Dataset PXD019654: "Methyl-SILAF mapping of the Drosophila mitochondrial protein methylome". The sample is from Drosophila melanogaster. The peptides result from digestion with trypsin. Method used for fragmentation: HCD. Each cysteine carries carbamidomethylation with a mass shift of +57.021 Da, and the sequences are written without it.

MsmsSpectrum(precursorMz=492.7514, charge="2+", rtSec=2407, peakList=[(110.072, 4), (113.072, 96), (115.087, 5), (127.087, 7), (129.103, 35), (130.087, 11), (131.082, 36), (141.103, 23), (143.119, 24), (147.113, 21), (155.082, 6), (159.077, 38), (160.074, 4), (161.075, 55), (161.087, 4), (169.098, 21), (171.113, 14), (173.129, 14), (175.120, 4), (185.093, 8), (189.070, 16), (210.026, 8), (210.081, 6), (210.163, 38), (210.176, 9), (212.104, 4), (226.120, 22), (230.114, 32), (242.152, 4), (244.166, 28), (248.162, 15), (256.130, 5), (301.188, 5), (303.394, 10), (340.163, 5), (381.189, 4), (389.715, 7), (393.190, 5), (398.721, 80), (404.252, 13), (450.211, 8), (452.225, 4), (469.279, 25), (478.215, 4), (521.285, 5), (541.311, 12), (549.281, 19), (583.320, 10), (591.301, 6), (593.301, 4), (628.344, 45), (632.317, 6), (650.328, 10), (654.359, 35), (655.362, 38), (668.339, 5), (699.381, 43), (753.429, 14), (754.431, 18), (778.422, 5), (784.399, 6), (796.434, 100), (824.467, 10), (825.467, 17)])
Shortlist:
#1 GMPASHGVTK - 99%
Mass error: +2.4 ppm | Intensity explained: 42% | Organism: Drosophila melanogaster
Fragment matches: 110.07: immonium H, 129.10: y1-H2O, 130.09: y1-NH3, 147.11: y1, 161.08: a2, 189.07: b2, 248.16: y2, 256.13: PAS internal, 381.19: SHGV internal, 389.72: y8-H2O(2+), 393.19: PASH internal, 398.72: y8(2+), 404.25: y4, 450.21: PASHG internal, 541.31: y5, 549.28: PASHGV internal, 628.34: y6, 699.38: y7, 778.42: y8-H2O, 796.43: y8